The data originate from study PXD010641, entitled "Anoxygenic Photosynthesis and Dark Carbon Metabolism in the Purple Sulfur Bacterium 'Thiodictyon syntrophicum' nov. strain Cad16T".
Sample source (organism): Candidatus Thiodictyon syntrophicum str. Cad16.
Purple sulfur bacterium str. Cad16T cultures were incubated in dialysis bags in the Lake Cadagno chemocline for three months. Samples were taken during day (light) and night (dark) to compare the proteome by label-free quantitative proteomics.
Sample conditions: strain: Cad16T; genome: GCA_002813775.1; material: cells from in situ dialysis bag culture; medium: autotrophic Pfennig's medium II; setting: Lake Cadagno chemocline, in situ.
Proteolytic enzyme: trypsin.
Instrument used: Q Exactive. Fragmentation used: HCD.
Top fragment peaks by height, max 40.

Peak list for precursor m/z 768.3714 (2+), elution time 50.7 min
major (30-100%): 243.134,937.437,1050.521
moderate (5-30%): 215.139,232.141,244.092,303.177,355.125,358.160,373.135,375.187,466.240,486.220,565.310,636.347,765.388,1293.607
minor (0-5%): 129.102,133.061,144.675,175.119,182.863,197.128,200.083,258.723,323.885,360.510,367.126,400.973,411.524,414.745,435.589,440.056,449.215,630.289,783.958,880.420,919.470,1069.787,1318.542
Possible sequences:
* IEDQLGDEAVYAGR - confident, 99%
Mods: none
Formula: C65H102N18O25
Precursor error: +1.2 ppm
Matched intensity: 85%
Bonds covered: 12 of 13
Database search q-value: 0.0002
From protein: Enolase (eno, A0A2K8UD82)
Organism: Candidatus Thiodictyon
Stretches of unproven order: I1-E2
Peak labels: {"175.119": "y(1) +R", "232.141": "y(2) +G", "303.177": "y(3) +A", "466.240": "y(4) +Y", "565.310": "y(5) +V", "636.347": "y(6) +A", "765.388": "y(7) +E", "880.420": "y(8) +D", "937.437": "y(9) +G", "1050.521": "y(10) +L", "1293.607": "y(12) +DQ", "243.134": "b(2) +IE", "358.160": "b(3) +D", "486.220": "b(4) +Q", "449.215": "y(4)-NH3", "215.139": "a(2)", "244.092": "internal DQ", "355.125": "internal EDQ-H2O", "373.135": "internal EDQ"}